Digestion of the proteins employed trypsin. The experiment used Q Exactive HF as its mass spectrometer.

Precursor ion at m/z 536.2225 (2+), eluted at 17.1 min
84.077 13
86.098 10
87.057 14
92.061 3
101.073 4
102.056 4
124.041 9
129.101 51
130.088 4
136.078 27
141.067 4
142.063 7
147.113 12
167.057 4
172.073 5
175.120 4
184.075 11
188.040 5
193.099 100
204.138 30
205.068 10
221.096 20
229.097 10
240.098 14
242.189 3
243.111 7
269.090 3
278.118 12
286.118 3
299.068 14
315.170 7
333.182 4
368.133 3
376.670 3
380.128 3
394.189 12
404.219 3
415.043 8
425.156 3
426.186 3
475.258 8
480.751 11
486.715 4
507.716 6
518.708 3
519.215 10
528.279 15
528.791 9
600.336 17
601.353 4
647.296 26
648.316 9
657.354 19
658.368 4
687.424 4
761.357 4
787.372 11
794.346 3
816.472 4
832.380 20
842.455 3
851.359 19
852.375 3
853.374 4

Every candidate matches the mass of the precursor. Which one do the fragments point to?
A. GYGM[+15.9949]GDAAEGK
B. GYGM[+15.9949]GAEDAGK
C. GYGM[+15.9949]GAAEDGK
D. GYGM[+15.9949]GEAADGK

A fits best.

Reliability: confident
What each peak is: 147.113 (y1+), 204.138 (y2+), 333.182 (y3+), 404.219 (y4+), 475.258 (y5+), 647.296 (y7+), 794.346 (y8+), 851.359 (y9+), 426.186 (y9++), 507.716 (y10++), 221.096 (b2+), 278.118 (b3+), 425.156 (b4+), 130.088 (y1-NH3+), 315.170 (y3-H2O+), 787.372 (y9-CH4SO+), 394.189 (y9-CH4SO++), 193.099 (a2+), 205.068 (internal GM[+15.9949]), 368.133 (internal YGM[+15.9949]), 102.056 (immonium E), 136.078 (immonium Y)